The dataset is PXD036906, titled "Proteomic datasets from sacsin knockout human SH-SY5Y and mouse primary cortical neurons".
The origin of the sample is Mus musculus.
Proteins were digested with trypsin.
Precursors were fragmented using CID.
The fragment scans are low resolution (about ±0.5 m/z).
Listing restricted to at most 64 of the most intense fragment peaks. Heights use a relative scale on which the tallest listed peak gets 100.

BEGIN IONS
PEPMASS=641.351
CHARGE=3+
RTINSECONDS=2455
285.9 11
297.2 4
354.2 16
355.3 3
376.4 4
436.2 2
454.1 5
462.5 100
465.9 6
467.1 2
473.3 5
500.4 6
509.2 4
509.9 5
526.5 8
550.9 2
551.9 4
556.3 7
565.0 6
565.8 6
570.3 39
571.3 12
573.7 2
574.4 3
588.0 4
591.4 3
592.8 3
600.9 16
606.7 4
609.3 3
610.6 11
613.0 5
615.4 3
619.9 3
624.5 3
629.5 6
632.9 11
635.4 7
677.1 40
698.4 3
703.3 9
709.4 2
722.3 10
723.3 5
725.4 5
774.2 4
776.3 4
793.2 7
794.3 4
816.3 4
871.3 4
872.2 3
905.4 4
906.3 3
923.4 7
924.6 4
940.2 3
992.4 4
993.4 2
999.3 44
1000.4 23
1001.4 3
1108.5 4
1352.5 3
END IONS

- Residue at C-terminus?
  The residue is lysine (K).

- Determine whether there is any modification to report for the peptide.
  Yes, specifically a TMT 6/10/11-plex tag on the N-terminus and a TMT 6/10/11-plex tag on K13.

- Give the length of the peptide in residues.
  13 residues in total.

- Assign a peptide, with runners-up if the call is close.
  [+229.1629]-SEEQPAQPQQPPK[+229.1629]
Confidence: confident
Runners-up: n/a

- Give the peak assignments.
  285.9 -> y3(2+); 376.4 -> y1; 436.2 -> b6(2+); 462.5 -> y6(2+); 473.3 -> y2; 500.4 -> b7(2+); 526.5 -> y7(2+); 570.3 -> y3; 571.3 -> y3 13C; 610.6 -> y9(2+); 613.0 -> b9(2+); 677.1 -> b10(2+); 698.4 -> y4; 703.3 -> b4; 725.4 -> b11(2+); 871.3 -> b6; 872.2 -> b6 13C; 923.4 -> y6; 924.6 -> y6 13C; 999.3 -> b7; 1000.4 -> b7 13C; 1352.5 -> b10

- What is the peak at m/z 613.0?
  m/z 613.0 is b9(2+): the first 9 residues (SEEQPAQPQ), charge 2+.

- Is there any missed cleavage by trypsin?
  It has none.

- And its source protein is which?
  GRAM domain-containing protein 4 (Gramd4, Q8CB44), residues 187 to 199.